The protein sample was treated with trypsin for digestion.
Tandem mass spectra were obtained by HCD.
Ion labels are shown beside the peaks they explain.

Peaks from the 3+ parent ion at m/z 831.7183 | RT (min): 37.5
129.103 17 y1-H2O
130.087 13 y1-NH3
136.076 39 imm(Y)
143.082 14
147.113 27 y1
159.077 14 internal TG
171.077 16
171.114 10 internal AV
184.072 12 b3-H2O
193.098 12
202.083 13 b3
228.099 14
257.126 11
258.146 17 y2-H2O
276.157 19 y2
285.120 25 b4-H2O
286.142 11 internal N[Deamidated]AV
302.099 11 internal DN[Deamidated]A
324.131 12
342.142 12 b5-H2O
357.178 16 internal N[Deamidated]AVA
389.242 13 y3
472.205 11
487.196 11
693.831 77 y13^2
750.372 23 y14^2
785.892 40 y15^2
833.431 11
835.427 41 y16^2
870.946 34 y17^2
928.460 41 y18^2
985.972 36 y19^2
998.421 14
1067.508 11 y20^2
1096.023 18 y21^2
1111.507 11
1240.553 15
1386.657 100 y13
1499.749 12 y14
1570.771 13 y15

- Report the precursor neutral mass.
  2492.133 Da, from (m/z − 1.00728) × 3.

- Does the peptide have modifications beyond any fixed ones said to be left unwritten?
  Yes, the peptide carries deamidation on N8.

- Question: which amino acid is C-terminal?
  The residue is lysine (K).

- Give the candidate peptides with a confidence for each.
  GGSTGYDN[Deamidated]AVALPAGGRGDEEELEK
Confidence: 0.99

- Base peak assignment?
  m/z 1386.657 = y13; the last 13 residues (PAGGRGDEEELEK), charge 1+.

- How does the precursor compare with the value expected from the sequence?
  Compared with the calculated m/z (831.7174), the error amounts to +1.1 ppm.